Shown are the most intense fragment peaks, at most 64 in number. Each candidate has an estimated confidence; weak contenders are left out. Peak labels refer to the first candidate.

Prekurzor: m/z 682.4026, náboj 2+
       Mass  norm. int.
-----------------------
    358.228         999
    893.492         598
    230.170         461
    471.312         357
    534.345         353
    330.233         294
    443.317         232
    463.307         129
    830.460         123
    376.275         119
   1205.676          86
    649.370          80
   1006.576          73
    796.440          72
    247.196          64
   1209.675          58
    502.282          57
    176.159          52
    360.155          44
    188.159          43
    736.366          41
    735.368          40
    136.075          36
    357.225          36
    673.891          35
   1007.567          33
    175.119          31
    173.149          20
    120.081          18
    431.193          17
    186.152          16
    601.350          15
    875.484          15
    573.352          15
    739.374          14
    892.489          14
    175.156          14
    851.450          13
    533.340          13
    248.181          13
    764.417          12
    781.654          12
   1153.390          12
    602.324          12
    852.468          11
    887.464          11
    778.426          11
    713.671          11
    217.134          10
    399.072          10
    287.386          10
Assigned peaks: 376.275 = y1 +K(+229.16) | 463.307 = y2 +S | 534.345 = y3 +A | 649.370 = y4 +D | 796.440 = y5 +F | 893.492 = y6 +P | 1006.576 = y7 +I | 358.228 = b1 +(+229.16)-Q | 471.312 = b2 +I | 830.460 = b5 +PFD | 778.426 = y5-H2O | 875.484 = y6-H2O | 330.233 = a1 | 443.317 = a2 | 673.891 = p-NH3^2 | 360.155 = internal PFD | 431.193 = internal PFDA | 120.081 = F immonium | 230.170 = whole tag
Match: (+229.16)-QIPFDASK(+229.16)
Chance of being right: 99%
Other contenders: none
Modifications: a TMT 6/10/11-plex tag on the N-terminus and a TMT 6/10/11-plex tag on K8
Molecular formula: C57[13C]8H104N12[15N]2O17
Calculated mass: 1362.7913 Da
Mass error: -0.5 ppm
Backbone bonds with an ion: 7 of 7
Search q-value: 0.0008
Protein: Scinderin (SCIN, Q9Y6U3)
Position in protein: 370-377
Species: Homo sapiens
Measured neutral mass: 1362.791 Da
Order not shown by the fragments: none
Probable second peptide in the scan: (+229.16)-SGQVYSFGC(+57.02)NDEGALGR/3 at m/z 682.66, with 175.119 = y1 | 502.282 = b3 | 601.350 = b4 | 602.324 = y6 | 764.417 = b5 | 851.450 = b6

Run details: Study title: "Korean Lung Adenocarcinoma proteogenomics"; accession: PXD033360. Species: Homo sapiens. Experimental condition: material: lung tissue; clinical group: never-smoker lung adenocarcinoma without EGFR or ALK alteration; extract: tryptic peptides, high-pH reversed-phase fraction, global proteome; fraction: 6. The peptides come from proteins digested with trypsin. Acquired on Q Exactive with HCD.